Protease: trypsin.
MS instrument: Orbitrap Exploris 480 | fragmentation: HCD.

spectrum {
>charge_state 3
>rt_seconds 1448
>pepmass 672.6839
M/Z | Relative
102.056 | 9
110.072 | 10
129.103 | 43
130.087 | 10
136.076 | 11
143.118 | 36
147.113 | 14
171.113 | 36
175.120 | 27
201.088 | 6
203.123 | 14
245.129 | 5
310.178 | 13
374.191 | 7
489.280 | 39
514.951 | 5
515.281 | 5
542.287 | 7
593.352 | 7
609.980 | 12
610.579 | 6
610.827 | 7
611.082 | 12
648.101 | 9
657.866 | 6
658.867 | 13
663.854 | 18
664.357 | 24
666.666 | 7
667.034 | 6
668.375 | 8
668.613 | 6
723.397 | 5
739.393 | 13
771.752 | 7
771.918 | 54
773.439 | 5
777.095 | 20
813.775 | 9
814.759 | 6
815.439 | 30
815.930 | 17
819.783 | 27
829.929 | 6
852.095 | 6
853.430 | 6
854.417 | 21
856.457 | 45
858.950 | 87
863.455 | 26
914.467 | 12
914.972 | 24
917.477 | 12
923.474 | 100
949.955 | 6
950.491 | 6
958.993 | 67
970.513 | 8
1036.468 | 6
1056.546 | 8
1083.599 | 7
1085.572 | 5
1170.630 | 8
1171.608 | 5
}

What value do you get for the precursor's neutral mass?
Evaluating 3 × (m/z − 1.00728) gives 2015.030 Da.

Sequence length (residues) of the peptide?
A total of 17 residues.

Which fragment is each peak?
y1 +R	175.120
y9^2+	593.352
y10^2+ +M	658.867
y11^2+ +E	723.397
y12^2+ +P	771.918
y13^2+ +S	815.439
y14^2+ +S	858.950
y15^2+ +E	923.474
y16^2+ +A	958.993
b2 +VA	171.113
y15-H2O^2+	914.467
y15-NH3^2+	914.972
y16-NH3^2+	950.491
a2	143.118
int. AE	201.088
E immonium	102.056

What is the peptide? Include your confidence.
VAESSPEMWREIALKNR
Confidence: 0.99
Also possible: none

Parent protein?
Prephenate dehydrogenase (DEACI_2592, A0A8S0X5Y1), residues 239 to 255.